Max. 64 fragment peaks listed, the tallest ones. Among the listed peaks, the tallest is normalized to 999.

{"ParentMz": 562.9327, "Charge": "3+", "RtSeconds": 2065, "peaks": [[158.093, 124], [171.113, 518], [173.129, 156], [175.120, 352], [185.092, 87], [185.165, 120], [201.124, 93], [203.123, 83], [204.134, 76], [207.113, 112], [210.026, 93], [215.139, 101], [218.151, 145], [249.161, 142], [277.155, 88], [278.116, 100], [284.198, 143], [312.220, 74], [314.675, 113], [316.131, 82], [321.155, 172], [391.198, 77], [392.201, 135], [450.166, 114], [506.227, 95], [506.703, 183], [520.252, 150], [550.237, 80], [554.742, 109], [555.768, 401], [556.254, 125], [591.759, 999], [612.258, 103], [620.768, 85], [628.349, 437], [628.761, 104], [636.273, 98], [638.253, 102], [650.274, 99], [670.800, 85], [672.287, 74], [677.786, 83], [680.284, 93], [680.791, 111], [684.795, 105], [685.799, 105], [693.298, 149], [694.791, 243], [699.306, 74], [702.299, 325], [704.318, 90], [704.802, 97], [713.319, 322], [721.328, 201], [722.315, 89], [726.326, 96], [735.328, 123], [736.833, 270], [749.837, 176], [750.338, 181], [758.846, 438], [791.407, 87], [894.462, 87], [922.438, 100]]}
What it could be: no reliable match

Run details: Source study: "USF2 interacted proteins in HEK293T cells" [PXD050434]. Sample origin: Homo sapiens. Sample details: strain: HEK293T; material: cells; genotype: overexpression of GFP-USF2; treatment: GFP-Trap pull-down (bait GFP-USF2); extract: GFP-Trap eluate. The digestion used trypsin. Tandem mass spectra were obtained on Orbitrap Exploris 240 by means of HCD fragmentation.